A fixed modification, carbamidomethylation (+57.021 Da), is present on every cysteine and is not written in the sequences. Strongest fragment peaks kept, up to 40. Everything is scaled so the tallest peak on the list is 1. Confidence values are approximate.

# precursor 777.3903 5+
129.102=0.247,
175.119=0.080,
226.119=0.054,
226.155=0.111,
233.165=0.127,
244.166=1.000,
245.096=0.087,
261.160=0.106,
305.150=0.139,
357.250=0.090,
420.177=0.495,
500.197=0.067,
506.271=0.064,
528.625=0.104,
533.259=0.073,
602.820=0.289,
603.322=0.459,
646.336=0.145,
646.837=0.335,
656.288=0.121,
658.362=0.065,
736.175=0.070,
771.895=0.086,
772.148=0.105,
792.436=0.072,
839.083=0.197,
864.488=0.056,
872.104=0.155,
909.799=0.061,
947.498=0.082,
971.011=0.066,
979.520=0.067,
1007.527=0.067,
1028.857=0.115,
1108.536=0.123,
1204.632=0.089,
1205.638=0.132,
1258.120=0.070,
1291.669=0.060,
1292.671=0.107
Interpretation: [Acetyl]-VKDTDDVPMILVGNKCDLEDERVVGKEQGQNLAR
Confidence: 90%
Mods: acetylation on the N-terminus
Explained intensity: 18%
Bonds covered: 9 of 33
Neutral mass: 3881.915 Da
Order not shown by the fragments: V1-M9, G13-K15, C16-D17, L18-D20, E21-Q28, G29-A33
Matched peaks:
y(1): 175.119
y(14)^3+: 528.625
y(6): 658.362
y(14)^2+: 792.436
y(22)^3+: 839.083
y(23)^3+: 872.104
y(24)^3+: 909.799
y(25)^3+: 947.498
y(17)^2+: 971.011
y(19)^2+: 1108.536
y(22)^2+: 1258.120

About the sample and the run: Sample species: Homo sapiens. Experimental condition: clinical group: histologically normal; time: adult; material: natural killer cells; extract: basic reversed-phase peptide fractionation; method: basic reversed-phase fractionation, LTQ Orbitrap Elite; fraction: 28. enzyme=trypsin. The data were collected using HCD fragmentation.